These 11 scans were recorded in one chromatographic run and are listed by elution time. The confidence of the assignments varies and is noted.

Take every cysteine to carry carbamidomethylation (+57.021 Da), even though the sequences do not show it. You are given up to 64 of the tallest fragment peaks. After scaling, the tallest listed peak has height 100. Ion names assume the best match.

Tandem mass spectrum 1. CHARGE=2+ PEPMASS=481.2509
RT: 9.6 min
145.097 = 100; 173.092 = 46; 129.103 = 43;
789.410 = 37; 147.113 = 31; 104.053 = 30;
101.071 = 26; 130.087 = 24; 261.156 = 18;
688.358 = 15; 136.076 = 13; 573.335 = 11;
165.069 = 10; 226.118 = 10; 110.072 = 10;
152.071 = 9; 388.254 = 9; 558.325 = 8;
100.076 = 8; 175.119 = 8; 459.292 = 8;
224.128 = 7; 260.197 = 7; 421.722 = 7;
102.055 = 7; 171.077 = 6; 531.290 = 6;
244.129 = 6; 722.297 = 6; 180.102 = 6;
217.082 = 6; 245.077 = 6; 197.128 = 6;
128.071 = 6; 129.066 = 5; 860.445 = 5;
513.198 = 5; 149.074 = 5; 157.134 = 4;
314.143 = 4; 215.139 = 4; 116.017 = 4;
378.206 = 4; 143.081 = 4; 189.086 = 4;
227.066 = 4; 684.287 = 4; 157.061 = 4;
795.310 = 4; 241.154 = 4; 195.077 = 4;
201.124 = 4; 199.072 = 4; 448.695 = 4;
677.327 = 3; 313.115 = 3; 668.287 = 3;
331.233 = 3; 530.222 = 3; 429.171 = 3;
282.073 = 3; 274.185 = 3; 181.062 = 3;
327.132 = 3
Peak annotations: 147.113 y1; 260.197 y2; 331.233 y3; 388.254 y4; 459.292 y5; 573.335 y6; 688.358 y7; 789.410 y8; 860.445 y9; 173.092 b2; 129.103 y1-H2O; 130.087 y1-NH3; 421.722 y9-H2O²⁺; 145.097 a2; 101.071 int(AG-CO); 129.066 int(AG); 189.086 int(TD-CO); 199.072 int(TD-H2O); 217.082 int(TD); 314.143 int(NAGA)
Top candidate: TATDNAGAIK (very high)
Peptide ends: one end was not made by the enzyme
Order not fixed by the main ion series: none

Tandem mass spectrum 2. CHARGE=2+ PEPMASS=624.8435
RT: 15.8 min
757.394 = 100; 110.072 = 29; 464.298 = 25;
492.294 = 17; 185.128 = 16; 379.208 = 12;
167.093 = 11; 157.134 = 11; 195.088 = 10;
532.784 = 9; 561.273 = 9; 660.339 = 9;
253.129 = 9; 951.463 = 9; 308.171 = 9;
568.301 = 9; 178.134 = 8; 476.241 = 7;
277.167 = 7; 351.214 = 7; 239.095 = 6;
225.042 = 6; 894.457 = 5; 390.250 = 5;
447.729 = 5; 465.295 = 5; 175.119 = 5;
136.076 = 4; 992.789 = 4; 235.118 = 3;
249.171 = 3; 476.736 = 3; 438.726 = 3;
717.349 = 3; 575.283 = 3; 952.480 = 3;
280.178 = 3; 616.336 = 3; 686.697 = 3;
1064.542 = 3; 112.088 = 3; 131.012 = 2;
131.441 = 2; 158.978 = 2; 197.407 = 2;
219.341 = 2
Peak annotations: 175.119 y1; 561.273 y6; 660.339 y7; 757.394 y8; 894.457 y9; 447.729 y9²⁺; 951.463 y10; 476.241 y10²⁺; 532.784 y11²⁺; 568.301 y12²⁺; 185.128 b2; 492.294 b5; 438.726 y9-H2O²⁺; 157.134 a2; 464.298 a5; 616.336 parent-NH3²⁺; 167.093 int(GH-CO); 195.088 int(GH); 235.118 int(HP); 308.171 int(LGH); 379.208 int(ALGH); 110.072 immonium H; 112.088 immonium R-NH3
Top candidate: IALGHPVGASGNR (very high)
Peptide ends: one end was not made by the enzyme
Order not fixed by the main ion series: G8-N12

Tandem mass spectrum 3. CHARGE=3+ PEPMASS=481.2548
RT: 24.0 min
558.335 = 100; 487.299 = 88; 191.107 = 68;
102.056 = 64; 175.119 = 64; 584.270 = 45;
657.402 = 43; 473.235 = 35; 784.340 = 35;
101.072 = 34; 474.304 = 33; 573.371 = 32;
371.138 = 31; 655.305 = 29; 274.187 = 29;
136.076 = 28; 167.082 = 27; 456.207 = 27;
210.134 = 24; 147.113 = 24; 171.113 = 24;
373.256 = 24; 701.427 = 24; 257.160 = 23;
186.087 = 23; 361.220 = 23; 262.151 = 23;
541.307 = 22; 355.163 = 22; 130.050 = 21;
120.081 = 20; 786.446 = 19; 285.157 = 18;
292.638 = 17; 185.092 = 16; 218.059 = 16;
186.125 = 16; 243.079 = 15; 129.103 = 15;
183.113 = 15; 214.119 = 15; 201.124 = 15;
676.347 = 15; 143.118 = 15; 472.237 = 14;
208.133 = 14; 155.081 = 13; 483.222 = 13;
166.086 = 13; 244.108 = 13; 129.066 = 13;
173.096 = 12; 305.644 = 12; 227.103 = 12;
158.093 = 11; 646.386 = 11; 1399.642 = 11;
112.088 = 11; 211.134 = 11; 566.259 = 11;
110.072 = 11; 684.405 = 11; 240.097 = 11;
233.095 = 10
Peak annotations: 175.119 y1; 274.187 y2; 373.256 y3; 487.299 y4; 558.335 y5; 657.402 y6; 786.446 y7; 456.207 b4; 584.270 b5; 655.305 b6; 784.340 b7; 158.093 y1-NH3; 257.160 y2-NH3; 541.307 y5-NH3; 566.259 b5-H2O; 171.113 a2; 285.157 int(VAN); 355.163 int(PEQ); 483.222 int(PEQQ); 101.072 immonium Q; 102.056 immonium E; 112.088 immonium R-NH3
Top candidate: TPEQQAEVANVVR as its M+1 isotope (very high)
Order not fixed by the main ion series: T1-Q4

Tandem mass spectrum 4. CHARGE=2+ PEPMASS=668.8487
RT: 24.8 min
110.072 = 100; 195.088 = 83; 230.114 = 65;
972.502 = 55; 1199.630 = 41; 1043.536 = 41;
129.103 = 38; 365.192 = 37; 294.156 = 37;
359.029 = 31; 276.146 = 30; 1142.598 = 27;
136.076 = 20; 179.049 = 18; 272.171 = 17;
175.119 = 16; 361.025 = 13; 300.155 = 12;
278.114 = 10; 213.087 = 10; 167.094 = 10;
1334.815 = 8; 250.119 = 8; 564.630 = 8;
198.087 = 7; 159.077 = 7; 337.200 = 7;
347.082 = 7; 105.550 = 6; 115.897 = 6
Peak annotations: 175.119 y1; 972.502 y8; 1043.536 y9; 1142.598 y10; 1199.630 y11; 195.088 b2; 294.156 b3; 365.192 b4; 276.146 b3-H2O; 167.094 a2; 337.200 a4; 110.072 immonium H
Top candidate: HGVAPTVEELER (high)
Peptide ends: one end was not made by the enzyme
Order not fixed by the main ion series: P5-E11

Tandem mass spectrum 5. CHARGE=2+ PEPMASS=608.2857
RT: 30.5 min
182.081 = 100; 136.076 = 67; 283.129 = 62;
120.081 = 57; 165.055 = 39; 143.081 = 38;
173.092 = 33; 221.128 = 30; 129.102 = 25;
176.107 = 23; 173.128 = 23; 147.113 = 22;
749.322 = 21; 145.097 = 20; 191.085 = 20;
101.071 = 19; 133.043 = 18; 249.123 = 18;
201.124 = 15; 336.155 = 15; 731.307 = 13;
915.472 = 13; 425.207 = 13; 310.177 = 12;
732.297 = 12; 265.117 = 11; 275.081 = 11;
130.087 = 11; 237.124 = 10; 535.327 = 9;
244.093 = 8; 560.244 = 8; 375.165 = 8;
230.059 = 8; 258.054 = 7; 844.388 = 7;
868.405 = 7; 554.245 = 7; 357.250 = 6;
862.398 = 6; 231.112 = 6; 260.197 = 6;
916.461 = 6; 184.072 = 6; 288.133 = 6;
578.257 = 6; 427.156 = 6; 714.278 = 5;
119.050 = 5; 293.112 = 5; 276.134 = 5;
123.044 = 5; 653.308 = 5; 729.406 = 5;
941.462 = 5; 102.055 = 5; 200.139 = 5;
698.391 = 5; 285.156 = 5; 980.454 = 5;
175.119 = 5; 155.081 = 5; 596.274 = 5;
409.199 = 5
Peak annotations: 182.081 y1; 283.129 y2; 249.123 b2; 578.257 b7; 749.322 b9; 862.398 b10; 265.117 y2-H2O; 336.155 y3-H2O; 231.112 b2-H2O; 288.133 b3-H2O; 375.165 b4-H2O; 560.244 b7-H2O; 731.307 b9-H2O; 732.297 b9-NH3; 844.388 b10-H2O; 221.128 a2; 145.097 int(AT-CO); 155.081 int(AT-H2O); 173.092 int(AT); 285.156 int(NGI); 120.081 immonium F; 136.076 immonium Y
Top candidate: FTGSGGANGIATY (very high)
Peptide ends: one end was not made by the enzyme
Order not fixed by the main ion series: F1-T2, G3-A7, N8-G9

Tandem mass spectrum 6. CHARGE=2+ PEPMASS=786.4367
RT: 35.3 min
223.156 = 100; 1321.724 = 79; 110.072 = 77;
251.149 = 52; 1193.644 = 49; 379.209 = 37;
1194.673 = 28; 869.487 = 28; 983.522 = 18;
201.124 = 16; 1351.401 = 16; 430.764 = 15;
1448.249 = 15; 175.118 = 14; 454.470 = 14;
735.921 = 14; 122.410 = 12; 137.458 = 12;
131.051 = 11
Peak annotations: 175.118 y1; 869.487 y8; 983.522 y9; 1193.644 y11; 1321.724 y13; 251.149 b2; 379.209 b4; 223.156 a2; 110.072 immonium H
Top candidate: HIGAPLNPIVNVGDR (high)
Peptide ends: one end was not made by the enzyme
Order not fixed by the main ion series: H1-I2, G3-A4, P5-L6, P8-D14

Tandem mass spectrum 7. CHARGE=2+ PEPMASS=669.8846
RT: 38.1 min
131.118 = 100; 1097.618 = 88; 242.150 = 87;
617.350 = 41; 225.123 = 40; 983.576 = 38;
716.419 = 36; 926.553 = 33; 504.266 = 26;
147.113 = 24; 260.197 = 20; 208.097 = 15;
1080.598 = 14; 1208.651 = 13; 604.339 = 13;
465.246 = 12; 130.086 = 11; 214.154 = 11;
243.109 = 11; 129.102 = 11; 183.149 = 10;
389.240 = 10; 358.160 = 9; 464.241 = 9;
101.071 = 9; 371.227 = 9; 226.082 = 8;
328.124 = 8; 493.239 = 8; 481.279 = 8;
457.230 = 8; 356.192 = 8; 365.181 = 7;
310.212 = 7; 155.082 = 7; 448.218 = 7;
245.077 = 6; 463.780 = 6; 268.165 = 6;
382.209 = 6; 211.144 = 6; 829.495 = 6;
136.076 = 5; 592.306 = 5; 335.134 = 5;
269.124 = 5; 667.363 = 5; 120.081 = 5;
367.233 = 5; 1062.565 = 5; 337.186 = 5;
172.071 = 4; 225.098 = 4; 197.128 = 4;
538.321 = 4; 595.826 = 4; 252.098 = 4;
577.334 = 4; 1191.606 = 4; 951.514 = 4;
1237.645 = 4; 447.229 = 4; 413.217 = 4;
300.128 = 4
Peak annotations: 147.113 y1; 260.197 y2; 389.240 y3; 504.266 y4; 617.350 y5; 716.419 y6; 829.495 y7; 926.553 y8; 463.780 y8²⁺; 983.576 y9; 1097.618 y10; 242.150 b2; 356.192 b3; 413.217 b4; 129.102 y1-H2O; 130.086 y1-NH3; 371.227 y3-H2O; 1080.598 y10-NH3; 1208.651 y11-NH3; 604.339 y11-H2O²⁺; 225.123 b2-NH3; 493.239 b5-NH3; 214.154 a2; 155.082 int(GP); 172.071 int(NG); 183.149 int(PI-CO); 211.144 int(PI); 243.109 int(QN); 245.077 int(DE); 268.165 int(GPI); 269.124 int(NGP); 300.128 int(QNG); 310.212 int(PIV); 358.160 int(IDE); 367.233 int(GPIV); 382.209 int(NGPI); 457.230 int(VIDE); 538.321 int(PIVID); 667.363 int(PIVIDE); 101.071 immonium Q
Top candidate: LQNGPIVIDEIK (very high)
Peptide ends: one end was not made by the enzyme
Order not fixed by the main ion series: L1-Q2

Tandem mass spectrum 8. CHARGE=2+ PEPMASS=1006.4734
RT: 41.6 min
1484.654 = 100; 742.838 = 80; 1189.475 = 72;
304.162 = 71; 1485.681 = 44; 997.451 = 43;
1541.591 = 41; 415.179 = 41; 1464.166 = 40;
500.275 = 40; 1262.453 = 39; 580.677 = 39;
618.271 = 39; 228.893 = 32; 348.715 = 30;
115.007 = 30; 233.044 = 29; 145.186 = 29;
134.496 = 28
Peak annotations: 304.162 y2; 618.271 y5; 1189.475 y10; 1484.654 y13; 742.838 y13²⁺; 415.179 b4; 997.451 parent-H2O²⁺
Top candidate: EDLGIPVVHFDGDQADER (low)

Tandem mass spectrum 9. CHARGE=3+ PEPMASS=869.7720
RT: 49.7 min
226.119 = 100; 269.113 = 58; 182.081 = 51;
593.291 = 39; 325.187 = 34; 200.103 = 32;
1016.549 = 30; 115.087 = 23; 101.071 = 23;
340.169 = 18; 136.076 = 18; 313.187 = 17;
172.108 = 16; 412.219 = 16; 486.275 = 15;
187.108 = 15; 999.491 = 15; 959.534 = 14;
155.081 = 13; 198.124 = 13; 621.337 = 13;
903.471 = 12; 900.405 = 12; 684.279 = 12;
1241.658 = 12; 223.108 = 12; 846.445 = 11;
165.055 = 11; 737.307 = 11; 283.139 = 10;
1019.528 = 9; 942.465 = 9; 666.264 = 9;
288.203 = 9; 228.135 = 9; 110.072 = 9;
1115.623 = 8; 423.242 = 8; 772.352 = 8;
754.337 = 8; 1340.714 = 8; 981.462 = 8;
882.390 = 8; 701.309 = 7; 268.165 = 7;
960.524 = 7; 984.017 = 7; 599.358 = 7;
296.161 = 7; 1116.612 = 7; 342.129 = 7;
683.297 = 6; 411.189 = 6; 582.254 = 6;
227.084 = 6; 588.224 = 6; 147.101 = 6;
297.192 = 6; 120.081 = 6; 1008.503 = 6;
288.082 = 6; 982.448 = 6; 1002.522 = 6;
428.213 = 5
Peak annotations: 182.081 y1; 269.113 y2; 593.291 y5; 200.103 b2; 313.187 b3; 428.213 b4; 701.309 b7; 772.352 b8; 900.405 b9; 296.161 b3-NH3; 411.189 b4-NH3; 582.254 b6-H2O; 683.297 b7-H2O; 684.279 b7-NH3; 754.337 b8-H2O; 882.390 b9-H2O; 981.462 b10-H2O; 982.448 b10-NH3; 942.465 b19-H2O²⁺; 101.071 a1; 172.108 a2; 155.081 int(GP); 187.108 int(VS); 198.124 int(PQ-CO); 226.119 int(PQ); 228.135 int(QV); 268.165 int(GLP); 283.139 int(GPQ); 288.082 int(DGD); 325.187 int(PQV); 412.219 int(PQVS); 110.072 immonium H; 136.076 immonium Y
Top candidate: QAIDGDTAQVGPQIAEHLGLPQVSY (high)
Peptide ends: one end was not made by the enzyme
Order not fixed by the main ion series: Q1-A2, G5-T7, V10-L20, P21-V23

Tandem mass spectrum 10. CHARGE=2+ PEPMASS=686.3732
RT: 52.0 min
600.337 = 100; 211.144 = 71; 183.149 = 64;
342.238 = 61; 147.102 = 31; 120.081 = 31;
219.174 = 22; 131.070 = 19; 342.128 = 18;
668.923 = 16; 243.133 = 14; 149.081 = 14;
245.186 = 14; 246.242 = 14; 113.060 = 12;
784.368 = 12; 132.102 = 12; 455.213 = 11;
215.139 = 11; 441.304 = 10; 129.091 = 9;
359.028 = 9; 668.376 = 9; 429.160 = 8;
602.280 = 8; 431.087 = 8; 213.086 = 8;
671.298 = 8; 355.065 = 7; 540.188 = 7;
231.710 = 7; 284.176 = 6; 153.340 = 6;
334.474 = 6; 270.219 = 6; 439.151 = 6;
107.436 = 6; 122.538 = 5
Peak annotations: 132.102 y1; 245.186 y2; 342.238 y3; 441.304 y4; 243.133 b2; 671.298 b6; 784.368 b7; 215.139 a2; 342.128 int(PDE); 429.160 int(ESPD); 455.213 int(PDEI); 602.280 int(PDEIF); 120.081 immonium F
Top candidate: LESPDEIFVPLL (very high)
Peptide ends: one end was not made by the enzyme
Order not fixed by the main ion series: L1-E2, S3-E6

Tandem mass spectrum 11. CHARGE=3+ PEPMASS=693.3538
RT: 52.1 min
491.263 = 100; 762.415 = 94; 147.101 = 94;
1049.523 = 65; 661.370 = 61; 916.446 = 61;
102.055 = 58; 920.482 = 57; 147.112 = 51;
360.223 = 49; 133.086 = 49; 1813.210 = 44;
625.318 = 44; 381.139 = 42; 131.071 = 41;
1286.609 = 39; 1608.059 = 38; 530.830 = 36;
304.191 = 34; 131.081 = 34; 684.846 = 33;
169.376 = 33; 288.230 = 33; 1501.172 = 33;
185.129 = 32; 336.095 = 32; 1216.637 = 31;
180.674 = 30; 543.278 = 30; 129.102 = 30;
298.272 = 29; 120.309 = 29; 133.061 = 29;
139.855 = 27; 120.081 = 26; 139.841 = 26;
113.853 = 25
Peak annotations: 147.112 y1; 360.223 y3; 491.263 y4; 661.370 y6; 762.415 y7; 920.482 y9; 1049.523 y10; 916.446 b9; 129.102 y1-H2O; 625.318 b6-H2O; 102.055 a1; 185.129 int(AI)
Top candidate: EGETLLMAAIESATGIMNVK (high)
Order not fixed by the main ion series: E1-A9, S12-A13, G15-I16, N18-V19

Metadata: Digestion of the proteins employed trypsin. The spectra come from Q Exactive HF, and fragmentation was by HCD.